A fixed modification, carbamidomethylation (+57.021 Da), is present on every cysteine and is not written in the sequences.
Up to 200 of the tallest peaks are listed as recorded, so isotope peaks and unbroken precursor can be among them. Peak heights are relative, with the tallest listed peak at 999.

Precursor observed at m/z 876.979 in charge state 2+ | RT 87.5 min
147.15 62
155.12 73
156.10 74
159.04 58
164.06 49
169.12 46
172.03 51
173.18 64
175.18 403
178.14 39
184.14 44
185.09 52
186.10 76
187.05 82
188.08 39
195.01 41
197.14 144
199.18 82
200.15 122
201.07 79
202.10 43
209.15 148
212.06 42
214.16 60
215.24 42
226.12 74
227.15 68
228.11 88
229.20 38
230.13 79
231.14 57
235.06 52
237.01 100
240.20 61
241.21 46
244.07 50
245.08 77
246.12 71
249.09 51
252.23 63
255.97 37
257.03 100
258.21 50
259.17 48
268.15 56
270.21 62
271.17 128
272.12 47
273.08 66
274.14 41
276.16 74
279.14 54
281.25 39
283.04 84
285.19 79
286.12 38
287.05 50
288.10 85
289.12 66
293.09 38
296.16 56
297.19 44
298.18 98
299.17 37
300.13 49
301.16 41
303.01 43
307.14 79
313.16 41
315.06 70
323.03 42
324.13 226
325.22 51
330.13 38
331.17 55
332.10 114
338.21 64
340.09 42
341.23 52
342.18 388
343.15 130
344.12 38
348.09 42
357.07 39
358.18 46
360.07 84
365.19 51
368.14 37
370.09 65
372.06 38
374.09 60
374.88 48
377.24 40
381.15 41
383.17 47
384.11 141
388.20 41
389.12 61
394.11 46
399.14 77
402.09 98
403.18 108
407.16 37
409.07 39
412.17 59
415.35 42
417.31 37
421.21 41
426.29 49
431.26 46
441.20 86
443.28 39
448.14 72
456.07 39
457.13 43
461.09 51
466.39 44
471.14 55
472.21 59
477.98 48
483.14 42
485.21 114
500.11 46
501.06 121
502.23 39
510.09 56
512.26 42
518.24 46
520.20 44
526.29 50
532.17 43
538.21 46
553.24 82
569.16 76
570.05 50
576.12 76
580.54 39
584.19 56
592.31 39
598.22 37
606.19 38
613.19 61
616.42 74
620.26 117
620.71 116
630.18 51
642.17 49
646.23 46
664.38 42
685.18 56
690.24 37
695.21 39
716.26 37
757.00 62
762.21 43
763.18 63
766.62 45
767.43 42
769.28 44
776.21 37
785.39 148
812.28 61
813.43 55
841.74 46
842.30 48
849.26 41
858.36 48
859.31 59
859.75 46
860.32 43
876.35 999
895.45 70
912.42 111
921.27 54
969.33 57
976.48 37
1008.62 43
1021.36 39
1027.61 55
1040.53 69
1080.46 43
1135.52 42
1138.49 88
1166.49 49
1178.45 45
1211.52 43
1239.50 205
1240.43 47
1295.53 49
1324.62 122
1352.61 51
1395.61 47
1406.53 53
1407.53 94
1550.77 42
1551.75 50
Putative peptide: GFHVERDQVGNILIR
Confidence: 99%
Formula: C77H125N25O22 | Bond coverage: 9 of 14 | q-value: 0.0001 | From protein: Cytosol non-specific dipeptidase (pepD, P15288) | Species: Escherichia coli | Measured neutral mass: 1751.943 Da
Peak annotations: 175.18 y1 | 187.05 b2-H2O | 271.17 y2-NH3 | 288.10 y2 | 324.13 b3-H2O | 342.18 b3 | 441.20 b4 | 912.42 y8 | 969.33 b8 | 1027.61 y9 | 1239.50 b11 | 1240.43 b11 isotope | 1352.61 b12

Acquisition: Species sampled: Escherichia coli. The sample: material: cells. The protease here was trypsin. What were the spectra measured on? Orbitrap Fusion Lumos. Low-resolution MS/MS; allow 0.5 m/z on fragment masses.